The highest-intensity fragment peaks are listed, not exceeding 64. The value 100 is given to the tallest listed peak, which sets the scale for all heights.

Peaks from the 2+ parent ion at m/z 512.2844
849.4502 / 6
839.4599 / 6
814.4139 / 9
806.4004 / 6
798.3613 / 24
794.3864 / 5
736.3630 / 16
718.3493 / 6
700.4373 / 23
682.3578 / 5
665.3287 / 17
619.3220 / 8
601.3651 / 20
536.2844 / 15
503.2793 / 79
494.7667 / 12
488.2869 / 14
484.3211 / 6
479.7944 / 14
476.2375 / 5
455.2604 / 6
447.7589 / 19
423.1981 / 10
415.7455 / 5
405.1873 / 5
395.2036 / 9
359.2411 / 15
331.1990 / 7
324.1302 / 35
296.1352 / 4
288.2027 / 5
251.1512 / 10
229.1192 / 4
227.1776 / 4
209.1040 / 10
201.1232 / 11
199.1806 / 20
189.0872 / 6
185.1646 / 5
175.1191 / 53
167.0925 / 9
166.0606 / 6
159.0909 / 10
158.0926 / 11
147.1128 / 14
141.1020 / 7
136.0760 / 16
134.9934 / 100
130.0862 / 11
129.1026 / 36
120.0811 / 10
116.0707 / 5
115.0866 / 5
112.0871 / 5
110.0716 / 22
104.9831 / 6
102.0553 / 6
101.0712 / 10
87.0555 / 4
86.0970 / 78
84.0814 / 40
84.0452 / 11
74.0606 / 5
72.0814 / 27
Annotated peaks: y1 +R (175.1191); y2 +L (288.2027); y3 +A (359.2411); y4 +E (488.2869); y5 +I (601.3651); y6 +V (700.4373); b2 +(cam)-EH (324.1302); b3 +V (423.1981); b4 +I (536.2844); b5 +E (665.3287); b6 +A (736.3630); b7 +L (849.4502); y1-NH3 (158.0926); b3-H2O (405.1873); b6-H2O (718.3493); a2 (296.1352); a3 (395.2036); prec-H2O^2+ (503.2793); V immonium (72.0814); E-H2O immonium (84.0452); L/I immonium (86.0970); E immonium (102.0553); H immonium (110.0716); R-NH3 immonium (112.0871)
Interpretation: (cam)-EHVIEALR - 70%; alternatively something else - 30%

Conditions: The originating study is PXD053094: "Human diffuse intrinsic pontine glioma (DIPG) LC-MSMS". The analysed material came from Homo sapiens. Recorded for this sample: material: anti-Flag immunoprecipitate from whole-cell lysate; extract: Flag affinity pull-down, SDS-PAGE gel bands. Protease: trypsin. Fragmentation: HCD; instrument: Q Exactive HF.